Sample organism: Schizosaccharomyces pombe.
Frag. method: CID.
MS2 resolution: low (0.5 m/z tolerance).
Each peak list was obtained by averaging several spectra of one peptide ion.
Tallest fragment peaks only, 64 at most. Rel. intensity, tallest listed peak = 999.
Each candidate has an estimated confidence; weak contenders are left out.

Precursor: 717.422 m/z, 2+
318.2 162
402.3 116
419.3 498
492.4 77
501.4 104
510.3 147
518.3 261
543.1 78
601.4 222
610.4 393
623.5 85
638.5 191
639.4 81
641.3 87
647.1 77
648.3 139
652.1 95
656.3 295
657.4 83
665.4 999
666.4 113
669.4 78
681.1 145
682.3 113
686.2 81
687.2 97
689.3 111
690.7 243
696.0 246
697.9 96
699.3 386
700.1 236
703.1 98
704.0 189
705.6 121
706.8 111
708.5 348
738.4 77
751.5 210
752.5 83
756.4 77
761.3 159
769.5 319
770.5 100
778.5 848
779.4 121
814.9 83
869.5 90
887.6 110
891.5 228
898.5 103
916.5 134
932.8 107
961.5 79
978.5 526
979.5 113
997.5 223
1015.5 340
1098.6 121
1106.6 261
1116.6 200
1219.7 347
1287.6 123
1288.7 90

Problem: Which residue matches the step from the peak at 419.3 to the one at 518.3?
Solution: A gap of 99.0 fits valine (V), residue mass 99.1.

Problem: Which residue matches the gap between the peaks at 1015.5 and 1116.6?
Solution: A difference of 101.1 is observed; it matches threonine (T), residue mass 101.0.

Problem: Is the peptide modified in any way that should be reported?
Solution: No, none to report.

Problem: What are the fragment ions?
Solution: y3 +GNK (318.2), y4 +T (419.3), y5 +V (518.3), y6 +F (665.4), y7 +L (778.5), y8 +I (891.5), y9 +S (978.5), y10 +Q (1106.6), y11 +L (1219.7), y11++ (610.4), b6 (656.3), b7 +L (769.5), b8 +F (916.5), b9 +V (1015.5), b10 +T (1116.6), b12 +GN (1287.6), y6-NH3 (648.3), y9-NH3 (961.5), b7-H2O (751.5), b8-H2O (898.5), b10-H2O (1098.6), precursor-H2O++ (708.5), b6 isotope (657.4), y6 isotope (666.4), b7 isotope (770.5), y7 isotope (779.4), y9 isotope (979.5), b12 isotope (1288.7)

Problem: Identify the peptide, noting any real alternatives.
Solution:
1. TILQSILFVTGNK: secure, 99%

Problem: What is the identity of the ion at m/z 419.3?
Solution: The ion observed at m/z 419.3 is y4. It represents the last 4 residues (TGNK), charge 1+.

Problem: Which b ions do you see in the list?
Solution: b6, b7, b8, b9, b10 and b12.

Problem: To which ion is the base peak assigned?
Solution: That peak, m/z 665.4, is y6: the last 6 residues (FVTGNK), charge 1+.